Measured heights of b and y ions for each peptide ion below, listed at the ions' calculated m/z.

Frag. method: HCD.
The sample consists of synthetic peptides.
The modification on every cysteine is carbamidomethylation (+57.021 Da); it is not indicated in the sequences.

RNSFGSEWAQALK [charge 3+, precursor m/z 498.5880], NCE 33
<147.113, 36> <y1>
<230.150, 2> <y4++>
<253.130, 2> <b4++>
<260.197, 27> <y2>
<265.668, 2> <y5++>
<281.640, 4> <b5++>
<331.234, 28> <y3>
<358.183, 37> <b3>
<358.708, 4> <y6++>
<459.293, 28> <y4>
<482.717, 5> <b8++>
<505.252, 28> <b4>
<518.236, 2> <b9++>
<530.330, 100> <y5>
<562.273, 66> <b5>
<649.305, 41> <b6>
<716.409, 81> <y6>
<778.348, 79> <b7>
<845.452, 11> <y7>
<932.484, 3> <y8>
<964.427, 4> <b8>
<989.505, 4> <y9>
<1035.464, 3> <b9>

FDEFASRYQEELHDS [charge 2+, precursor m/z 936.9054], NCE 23
<263.103, 3> <b2>
<358.136, 49> <y3>
<392.145, 3> <b3>
<471.220, 17> <y4>
<539.214, 1> <b4>
<600.262, 9> <y5>
<667.802, 1> <y11++>
<701.799, 6> <b11++>
<729.305, 7> <y6>
<741.336, 9> <y12++>
<758.341, 2> <b12++>
<805.858, 49> <y13++>
<826.871, 75> <b13++>
<853.384, 4> <b7>
<857.364, 2> <y7>
<863.371, 2> <y14++>
<884.384, 100> <b14++>
<1016.447, 4> <b8>
<1020.427, 3> <y8>
<1144.506, 6> <b9>
<1263.560, 3> <y10>
<1273.548, 8> <b10>
<1334.597, 3> <y11>
<1402.591, 15> <b11>
<1515.675, 29> <b12>

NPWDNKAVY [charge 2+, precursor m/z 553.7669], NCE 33
<182.081, 100> <y1>
<212.103, 11> <b2>
<281.150, 25> <y2>
<378.177, 2> <b6++>
<398.182, 16> <b3>
<413.696, 6> <b7++>
<463.230, 2> <b8++>
<480.282, 5> <y4>
<496.745, 38> <y8++>
<513.209, 11> <b4>
<594.325, 10> <y5>
<627.252, 6> <b5>
<709.352, 29> <y6>
<755.347, 8> <b6>
<826.384, 28> <b7>
<895.431, 17> <y7>
<925.453, 8> <b8>
<992.484, 1> <y8>

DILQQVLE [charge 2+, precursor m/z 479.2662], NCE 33
<148.060, 100> <y1>
<229.118, 25> <b2>
<261.145, 32> <y2>
<342.202, 14> <b3>
<470.261, 18> <b4>
<598.320, 31> <b5>
<697.388, 9> <b6>

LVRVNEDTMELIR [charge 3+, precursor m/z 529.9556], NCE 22
<175.119, 6> <y1>
<213.160, 4> <b2>
<288.203, 9> <y2>
<291.690, 1> <b5++>
<331.189, 12> <y5++>
<356.211, 6> <b6++>
<369.261, 2> <b3>
<381.713, 8> <y6++>
<401.287, 21> <y3>
<413.725, 21> <b7++>
<439.226, 1> <y7++>
<464.248, 29> <b8++>
<468.329, 1> <b4>
<530.330, 100> <y4>
<582.372, 5> <b5>
<594.290, 8> <b10++>
<650.832, 3> <b11++>
<661.370, 36> <y5>
<688.354, 13> <y11++>
<711.415, 7> <b6>
<737.888, 9> <y12++>
<762.418, 19> <y6>
<826.442, 14> <b7>
<877.445, 6> <y7>
<927.489, 23> <b8>
<1058.530, 3> <b9>
<1187.573, 2> <b10>